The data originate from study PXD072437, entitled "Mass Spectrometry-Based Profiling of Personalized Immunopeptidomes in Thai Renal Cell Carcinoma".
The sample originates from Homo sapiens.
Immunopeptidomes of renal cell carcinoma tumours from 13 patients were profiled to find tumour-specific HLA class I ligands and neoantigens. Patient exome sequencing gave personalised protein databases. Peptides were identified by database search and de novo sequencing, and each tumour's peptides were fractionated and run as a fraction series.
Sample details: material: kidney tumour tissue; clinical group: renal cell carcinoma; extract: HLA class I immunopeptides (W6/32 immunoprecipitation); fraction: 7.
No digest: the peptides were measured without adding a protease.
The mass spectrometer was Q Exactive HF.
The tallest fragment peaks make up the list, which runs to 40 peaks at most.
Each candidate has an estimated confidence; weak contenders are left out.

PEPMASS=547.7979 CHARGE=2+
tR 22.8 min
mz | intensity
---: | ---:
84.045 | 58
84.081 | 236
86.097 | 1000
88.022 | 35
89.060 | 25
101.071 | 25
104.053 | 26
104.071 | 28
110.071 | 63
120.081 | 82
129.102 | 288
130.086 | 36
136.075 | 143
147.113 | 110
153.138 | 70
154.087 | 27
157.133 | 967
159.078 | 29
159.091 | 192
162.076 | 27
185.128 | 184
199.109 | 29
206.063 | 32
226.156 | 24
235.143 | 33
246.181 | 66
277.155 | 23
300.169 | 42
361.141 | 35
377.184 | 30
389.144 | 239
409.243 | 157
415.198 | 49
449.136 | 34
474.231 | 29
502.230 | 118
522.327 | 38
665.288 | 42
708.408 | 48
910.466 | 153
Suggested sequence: AISDWLYVK
Confidence: firm
Alternatives: none close
Modified residues: none
Molecular formula: C53H79N11O14
Calculated monoisotopic mass: 1093.5808 Da
Error: +0.4 ppm
Intensity explained: 84%
Cleavages seen: 6 of 8
Protein match: Flavin-containing monooxygenase 3 (FMO3, P31513)
Peaks accounted for: 86.097 -> imm. L/I | 157.133 -> a2+ | 129.102 -> y1-H2O+ | 389.144 -> SDW internal | 84.081 -> imm. K-NH3 | 159.091 -> imm. W | 185.128 -> b2+ | 409.243 -> y3+ | 910.466 -> y7+ | 136.075 -> imm. Y | 502.230 -> ISDW internal | 147.113 -> y1+ | 246.181 -> y2+ | 415.198 -> DWL internal | 708.408 -> y5+ | 300.169 -> WL internal | 522.327 -> y4+ | 130.086 -> y1-NH3+ | 277.155 -> LY internal